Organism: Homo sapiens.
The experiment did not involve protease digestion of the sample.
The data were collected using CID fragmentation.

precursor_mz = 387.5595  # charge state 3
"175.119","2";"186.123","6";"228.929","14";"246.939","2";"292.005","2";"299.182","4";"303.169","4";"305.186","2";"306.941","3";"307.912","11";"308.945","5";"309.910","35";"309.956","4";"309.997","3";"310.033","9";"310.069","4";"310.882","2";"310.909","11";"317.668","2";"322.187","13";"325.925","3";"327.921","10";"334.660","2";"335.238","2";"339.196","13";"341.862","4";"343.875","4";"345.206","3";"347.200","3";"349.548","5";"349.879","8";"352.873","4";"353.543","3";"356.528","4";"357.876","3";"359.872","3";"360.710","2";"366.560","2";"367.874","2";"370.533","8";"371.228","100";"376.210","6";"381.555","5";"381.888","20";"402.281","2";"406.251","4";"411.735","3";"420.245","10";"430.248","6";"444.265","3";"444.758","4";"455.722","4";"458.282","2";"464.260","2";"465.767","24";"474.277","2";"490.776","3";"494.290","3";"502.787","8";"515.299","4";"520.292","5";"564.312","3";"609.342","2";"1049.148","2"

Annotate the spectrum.
y1 +R at 175.12 | y2 +F at 322.19 | y4 +IE at 564.31 | y5(2+) +R at 360.71 | y7(2+) +AR at 474.28 | b5(2+) at 299.18 | b7(2+) +IE at 420.25 | y6-17(2+) at 430.25 | y7-17(2+) at 465.77 | y8-17(2+) at 515.30 | b7-17(2+) at 411.74 | a2 at 186.12 | prec-18(3+) at 381.56 | prec-17(3+) at 381.89

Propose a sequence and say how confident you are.
NVARRIEFR
Reliability: 99%